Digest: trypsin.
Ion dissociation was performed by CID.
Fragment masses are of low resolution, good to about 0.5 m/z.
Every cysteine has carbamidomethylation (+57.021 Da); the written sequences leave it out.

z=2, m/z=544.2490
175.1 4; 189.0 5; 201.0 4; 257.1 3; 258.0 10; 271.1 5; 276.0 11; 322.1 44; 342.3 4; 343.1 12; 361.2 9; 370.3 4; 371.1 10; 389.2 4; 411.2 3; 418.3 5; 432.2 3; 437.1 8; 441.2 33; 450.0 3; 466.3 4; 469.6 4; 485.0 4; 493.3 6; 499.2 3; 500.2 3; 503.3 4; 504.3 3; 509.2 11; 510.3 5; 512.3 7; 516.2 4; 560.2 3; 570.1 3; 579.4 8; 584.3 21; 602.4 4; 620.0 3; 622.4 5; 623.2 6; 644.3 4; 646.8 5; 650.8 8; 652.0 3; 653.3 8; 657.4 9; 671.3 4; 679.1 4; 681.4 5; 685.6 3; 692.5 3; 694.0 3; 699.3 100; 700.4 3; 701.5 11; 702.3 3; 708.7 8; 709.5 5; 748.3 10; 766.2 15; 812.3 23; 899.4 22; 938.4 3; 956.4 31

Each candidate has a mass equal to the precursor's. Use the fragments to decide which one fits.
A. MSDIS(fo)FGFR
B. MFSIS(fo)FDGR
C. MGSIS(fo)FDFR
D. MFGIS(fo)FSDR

C.

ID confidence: probable
Peak labels: y1 175.1, b2 189.0, b3-H2O 258.0, b3 276.0, y2 322.1, a4 361.2, b4-H2O 371.1, b4 389.2, y3 437.1, y7-H2O^2+ 441.2, y4 584.3, a6 623.2, y5 699.3, y5 M+1 700.4, b7-H2O 748.3, b7 766.2, y6 812.3, y7 899.4, y8-H2O 938.4, y8 956.4